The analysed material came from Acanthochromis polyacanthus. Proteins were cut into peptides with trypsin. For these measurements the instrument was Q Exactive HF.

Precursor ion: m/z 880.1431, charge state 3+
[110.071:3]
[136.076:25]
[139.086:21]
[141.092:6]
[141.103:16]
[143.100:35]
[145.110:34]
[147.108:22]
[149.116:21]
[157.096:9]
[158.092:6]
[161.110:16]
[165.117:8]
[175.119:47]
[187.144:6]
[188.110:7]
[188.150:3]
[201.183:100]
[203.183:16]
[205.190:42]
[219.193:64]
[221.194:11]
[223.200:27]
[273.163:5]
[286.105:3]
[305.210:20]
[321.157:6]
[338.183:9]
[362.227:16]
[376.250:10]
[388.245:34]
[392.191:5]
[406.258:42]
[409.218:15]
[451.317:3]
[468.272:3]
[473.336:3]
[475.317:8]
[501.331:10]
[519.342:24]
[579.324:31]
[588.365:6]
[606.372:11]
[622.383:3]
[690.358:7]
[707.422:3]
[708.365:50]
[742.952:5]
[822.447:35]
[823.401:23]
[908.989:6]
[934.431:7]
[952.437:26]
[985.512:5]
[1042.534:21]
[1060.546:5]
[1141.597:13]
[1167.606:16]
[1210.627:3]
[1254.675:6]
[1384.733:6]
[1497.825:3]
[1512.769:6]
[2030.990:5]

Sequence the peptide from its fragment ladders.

Converting the precursor at m/z 880.1431 (3+) to neutral mass gives 2637.407 Da.

The y ladder begins at 19.018 (water plus a proton) and is read from the C-terminus:
y1 175.119: +156.101 = R
y2 338.183: +163.064 = Y
y3 409.218: +71.035 = A
y5 579.324: +170.106 = a gap that fits A + V, or G + L/I (order open)
y6 708.365: +129.041 = E
y7 823.401: +115.036 = D
y8 952.437: +129.036 = E
y9 1384.733: +432.296 = K(+304.21)
y10 1497.825: +113.092 = L/I
From the last y ion to the whole peptide (MH+): 1140.59 = a gap, left open

Start at 1.007 (a proton) and follow the b series from the N-terminus:
b1 406.258: +405.251 = T with the terminal +304.21
b2 519.342: +113.084 = L/I
b3 606.372: +87.030 = S
b4 707.422: +101.050 = T
b5 822.447: +115.025 = D
b6 985.512: +163.065 = Y
b7 1042.534: +57.022 = G
b8 1141.597: +99.063 = V
b9 1254.675: +113.078 = L/I

Sequence with mass gaps: (+304.21)-TLSTDYGVLK(+304.21)EDE[170.106]AYR. L = Leu or Ile.

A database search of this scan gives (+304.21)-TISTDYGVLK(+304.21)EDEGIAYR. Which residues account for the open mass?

GI accounts for the 170.106 gap (calc. 170.106).
Whole peptide: calculated 2637.411 Da, measured 2637.407.

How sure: 0.99
Annotated peaks: 175.119: y1; 338.183: y2; 409.218: y3; 579.324: y5; 708.365: y6; 823.401: y7; 952.437: y8; 1384.733: y9; 1497.825: y10; 908.989: y13 2+; 1060.546: y16 2+; 406.258: b1; 519.342: b2; 606.372: b3; 707.422: b4; 822.447: b5; 985.512: b6; 1042.534: b7; 1141.597: b8; 1254.675: b9; 158.092: y1-NH3; 321.157: y2-NH3; 392.191: y3-NH3; 690.358: y6-H2O; 934.431: y8-H2O; 501.331: b2-H2O; 588.365: b3-H2O; 157.096: internal GV; 136.076: imm. Y; 305.210: whole tag